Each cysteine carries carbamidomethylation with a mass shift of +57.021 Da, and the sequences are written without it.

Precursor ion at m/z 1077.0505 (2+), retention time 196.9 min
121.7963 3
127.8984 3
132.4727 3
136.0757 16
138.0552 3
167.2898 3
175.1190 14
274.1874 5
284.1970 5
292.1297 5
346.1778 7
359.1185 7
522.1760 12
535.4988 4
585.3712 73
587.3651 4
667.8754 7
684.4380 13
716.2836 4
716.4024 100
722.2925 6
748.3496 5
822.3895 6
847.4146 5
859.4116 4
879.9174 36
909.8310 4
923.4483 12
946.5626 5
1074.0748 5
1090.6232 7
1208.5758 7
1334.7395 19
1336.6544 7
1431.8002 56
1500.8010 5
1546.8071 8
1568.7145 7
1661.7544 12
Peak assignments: y1 +R 175.1190, y2 +V 274.1874, y5 +PIT 585.3712, y6 +V 684.4380, y8 +YV 946.5626, y10 +GS 1090.6232, y12 +PF 1334.7395, y12^2 667.8754, y13 +P 1431.8002, y13^2 716.4024, y14 +D 1546.8071, b6 722.2925, b14 1568.7145, b3-H2O 346.1778, int YQ 292.1297, int QN[Deamidated]D 359.1185, imm(Y) 136.0757
Candidate peptides:
  LSYQN[Deamidated]DPPFGSYVVPITVR	55%
  LSYQ[Deamidated]NDPPFGSYVVPITVR	45%
Localization is not certain.
Organism: Homo sapiens

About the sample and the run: The material is from Homo sapiens. Experimental condition: material: prostate tissue (FFPE); method: Super-SILAC spike-in, Q Exactive; extract: whole cell protein extract, FASP, SAX fractionated. Digested with trypsin. The technique used to fragment the peptides was HCD.